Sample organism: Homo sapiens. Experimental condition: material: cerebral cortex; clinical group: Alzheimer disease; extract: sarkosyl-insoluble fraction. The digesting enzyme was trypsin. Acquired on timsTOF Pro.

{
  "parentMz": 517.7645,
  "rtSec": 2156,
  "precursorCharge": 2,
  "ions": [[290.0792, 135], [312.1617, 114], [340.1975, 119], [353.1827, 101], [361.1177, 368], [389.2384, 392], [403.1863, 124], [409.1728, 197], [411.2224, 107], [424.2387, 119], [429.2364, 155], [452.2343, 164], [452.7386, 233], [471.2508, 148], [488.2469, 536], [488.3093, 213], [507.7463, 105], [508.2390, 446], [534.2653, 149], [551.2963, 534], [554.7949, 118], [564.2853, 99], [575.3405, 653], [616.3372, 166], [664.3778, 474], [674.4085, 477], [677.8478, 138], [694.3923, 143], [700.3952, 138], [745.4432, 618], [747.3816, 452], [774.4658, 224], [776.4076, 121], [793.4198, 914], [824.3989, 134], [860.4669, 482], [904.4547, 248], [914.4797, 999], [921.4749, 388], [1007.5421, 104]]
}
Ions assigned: b2 = 290.0792, b3 = 361.1177, y3 = 389.2384, int(SVLE) = 429.2364, y4 = 488.3093, y5 = 575.3405, y6 = 674.4085, y7 = 745.4432, y8 = 860.4669
Candidates:
1. C(+71.04)DAVSVLEK (secure, 99%)
Chemical formula: C43H75N11O16S
Precursor error: +2.9 ppm
Matched intensity: 30%
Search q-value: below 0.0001
Protein's organism: Homo sapiens